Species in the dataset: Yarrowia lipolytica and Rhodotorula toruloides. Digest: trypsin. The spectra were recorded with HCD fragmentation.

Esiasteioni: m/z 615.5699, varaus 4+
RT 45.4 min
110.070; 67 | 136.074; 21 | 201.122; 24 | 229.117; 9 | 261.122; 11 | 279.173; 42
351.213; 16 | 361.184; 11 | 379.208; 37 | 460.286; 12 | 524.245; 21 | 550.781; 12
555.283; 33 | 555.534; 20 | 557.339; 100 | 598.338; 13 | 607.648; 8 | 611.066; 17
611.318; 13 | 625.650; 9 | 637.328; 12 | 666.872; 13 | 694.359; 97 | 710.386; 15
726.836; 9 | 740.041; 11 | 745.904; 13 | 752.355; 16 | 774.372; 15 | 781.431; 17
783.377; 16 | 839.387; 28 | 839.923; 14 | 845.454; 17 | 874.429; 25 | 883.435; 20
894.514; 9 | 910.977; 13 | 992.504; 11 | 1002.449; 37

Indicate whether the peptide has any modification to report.
No modifications to list.

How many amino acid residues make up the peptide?
23 residues in total.

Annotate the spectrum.
460.286 -> y4; 557.339 -> y5 +P; 279.173 -> y5²⁺; 781.431 -> y7 +SH; 894.514 -> y8 +L; 598.338 -> y11²⁺ +STL; 666.872 -> y12²⁺ +H; 710.386 -> y13²⁺ +S; 745.904 -> y14²⁺ +A; 845.454 -> y16²⁺ +AQ; 910.977 -> y17²⁺ +M; 607.648 -> y17³⁺; 992.504 -> y18²⁺ +Y; 694.359 -> y19³⁺ +P; 740.041 -> y20³⁺ +H; 555.283 -> y20⁴⁺; 379.208 -> b4; 726.836 -> b14²⁺; 783.377 -> b15²⁺ +L; 839.923 -> b16²⁺ +L; 883.435 -> b17²⁺ +S; 752.355 -> b7-H2O; 774.372 -> b15-H2O²⁺; 874.429 -> b17-H2O²⁺; 351.213 -> a4; 611.066 -> precursor-H2O⁴⁺; 611.318 -> precursor-NH3⁴⁺; 201.122 -> internal LS; 261.122 -> internal PY; 110.070 -> imm. H; 136.074 -> imm. Y; 555.534 -> y20⁴⁺ M+1

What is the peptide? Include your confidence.
AAVHPYMAQASHSTLLSHPALTR
Estimated probability: 99%